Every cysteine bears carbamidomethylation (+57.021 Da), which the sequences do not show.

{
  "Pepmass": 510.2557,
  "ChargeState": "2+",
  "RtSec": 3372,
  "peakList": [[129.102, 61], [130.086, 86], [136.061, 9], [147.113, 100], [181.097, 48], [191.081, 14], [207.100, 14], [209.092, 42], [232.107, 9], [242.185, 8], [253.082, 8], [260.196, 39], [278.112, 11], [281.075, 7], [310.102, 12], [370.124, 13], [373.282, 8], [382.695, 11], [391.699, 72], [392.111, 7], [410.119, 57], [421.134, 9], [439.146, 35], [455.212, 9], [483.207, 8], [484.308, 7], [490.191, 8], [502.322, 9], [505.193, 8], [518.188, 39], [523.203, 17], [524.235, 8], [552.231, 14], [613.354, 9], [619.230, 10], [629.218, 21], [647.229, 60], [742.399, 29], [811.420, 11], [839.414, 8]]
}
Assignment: [+42.0106]-DSWSELLK
Probability correct: 0.99
Mods: acetylation on the N-terminus | Molecular formula: C46H70N10O16 | Error: -0.3 ppm | Backbone bonds with an ion: 4 of 7 | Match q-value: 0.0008 | Protein match: Uncharacterized protein (Zmat4, Q8BQH2) | Taxon: Mus musculus
Assignments:
147.113,y1
130.086,y1-NH3
129.102,y1-H2O
647.229,b5
518.188,b4
260.196,y2
629.218,b5-H2O
502.322,y4
242.185,y2-H2O
490.191,a4
373.282,y3
484.308,y4-H2O

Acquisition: The sample analysed here came from Mus musculus. Lysis in 8 M urea/HEPES with phosphatase inhibitors, reduction with DTT, alkylation with iodoacetamide, immobilized trypsin digestion, AssayMAP Bravo desalting and TiO2 phosphopeptide enrichment; LC-MS/MS on a Q Exactive. Conditions of this sample: extract: phosphopeptides (titanium dioxide enrichment). The protease used was trypsin. The data come from Q Exactive.